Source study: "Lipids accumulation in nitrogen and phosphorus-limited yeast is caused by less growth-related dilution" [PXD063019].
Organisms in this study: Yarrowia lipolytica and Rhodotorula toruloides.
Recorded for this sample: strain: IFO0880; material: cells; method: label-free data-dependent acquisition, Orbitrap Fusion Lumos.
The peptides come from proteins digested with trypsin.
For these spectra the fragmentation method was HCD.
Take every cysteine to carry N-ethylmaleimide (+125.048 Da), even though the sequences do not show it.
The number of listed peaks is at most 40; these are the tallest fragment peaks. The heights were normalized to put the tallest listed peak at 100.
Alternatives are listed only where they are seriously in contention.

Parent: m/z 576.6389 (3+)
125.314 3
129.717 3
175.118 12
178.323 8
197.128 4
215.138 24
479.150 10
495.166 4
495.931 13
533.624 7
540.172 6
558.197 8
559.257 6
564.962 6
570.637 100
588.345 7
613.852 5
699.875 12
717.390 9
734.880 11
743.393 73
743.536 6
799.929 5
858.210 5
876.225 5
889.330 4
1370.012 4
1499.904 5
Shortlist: {"ELSGDRKPQEGGSIVR": "90%"}
Chemical formula: C71H122N24O26 | Monoisotopic mass: 1726.8962 Da | Explained intensity: 76% | Bonds covered: 7 of 15 | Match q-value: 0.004 | Observed mass: 1726.895 Da | Cleavage: one end was not made by the enzyme
Peaks accounted for:
ion	m/z
y1	175.118
a2	215.138
y14³⁺	495.931
y15³⁺	533.624
p-H2O³⁺	570.637
y6	588.345
y11²⁺	613.852
y13²⁺	699.875
y7	717.390
y14-NH3²⁺	734.880
y14²⁺	743.393
y15²⁺	799.929